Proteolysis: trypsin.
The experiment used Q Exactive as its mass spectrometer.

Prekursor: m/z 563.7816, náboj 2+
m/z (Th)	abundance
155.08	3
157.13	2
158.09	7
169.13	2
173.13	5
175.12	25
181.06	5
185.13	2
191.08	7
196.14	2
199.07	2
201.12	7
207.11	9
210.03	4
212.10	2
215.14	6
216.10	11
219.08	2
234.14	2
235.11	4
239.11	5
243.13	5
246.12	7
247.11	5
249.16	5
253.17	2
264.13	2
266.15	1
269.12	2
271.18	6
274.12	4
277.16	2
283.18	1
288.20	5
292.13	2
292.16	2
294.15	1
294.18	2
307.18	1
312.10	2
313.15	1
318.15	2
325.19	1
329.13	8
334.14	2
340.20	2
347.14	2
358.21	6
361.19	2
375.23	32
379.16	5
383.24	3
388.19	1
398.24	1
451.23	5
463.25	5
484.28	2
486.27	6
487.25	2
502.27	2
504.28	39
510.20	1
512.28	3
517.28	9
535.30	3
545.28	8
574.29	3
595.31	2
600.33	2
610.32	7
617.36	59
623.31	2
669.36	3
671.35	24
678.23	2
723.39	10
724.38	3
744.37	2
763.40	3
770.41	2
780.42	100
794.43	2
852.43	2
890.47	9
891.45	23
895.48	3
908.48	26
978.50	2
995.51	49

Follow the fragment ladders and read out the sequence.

The precursor ion at m/z 563.7816 carries charge 2+, so its neutral mass is 1125.549 Da.

Start at 19.018 (water plus a proton) and follow the y series from the C-terminus:
y1 175.12: +156.10 = R
y2 288.20: +113.08 = L/I
y3 375.23: +87.03 = S
y4 504.28: +129.05 = E
y5 617.36: +113.08 = L/I
y6 780.42: +163.06 = Y
y7 908.48: +128.06 = Q
y8 995.51: +87.03 = S
From the last y ion to the whole peptide (MH+): 131.05 = M

b ions, from the N-terminus, starting at a proton (1.007):
b2 219.08: +218.07 = a gap that may be A + M(+15.99), or M + S (this step gives no order)
b3 347.14: +128.06 = Q
b4 510.20: +163.06 = Y

We match the spectrum to MSQYLESLR, calculated mass 1125.549 Da. The mass differences alone cannot distinguish L from I.

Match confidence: confident, 99%
Ion assignments:
| m/z | ion |
|---|---|
| 780.42 | y6 |
| 617.36 | y5 |
| 995.51 | y8 |
| 504.28 | y4 |
| 375.23 | y3 |
| 908.48 | y7 |
| 175.12 | y1 |
| 891.45 | y7-NH3 |
| 216.10 | SQ internal |
| 890.47 | y7-H2O |
| 329.13 | b3-H2O |
| 158.09 | y1-NH3 |
| 191.08 | a2 |
| 201.12 | SL internal |
| 271.18 | y2-NH3 |
| 486.27 | y4-H2O |
| 215.14 | LE-CO internal |
| 358.21 | y3-NH3 |
| 249.16 | YL-CO internal |
| 173.13 | SL-CO internal |
| 243.13 | LE internal |
| 379.16 | SQY internal |
| 288.20 | y2 |
| 763.40 | y6-NH3 |
| 292.13 | QY internal |
| 277.16 | YL internal |
| 219.08 | b2 |
| 264.13 | QY-CO internal |
| 347.14 | b3 |
| 600.33 | y5-NH3 |
| 487.25 | y4-NH3 |
| 510.20 | b4 |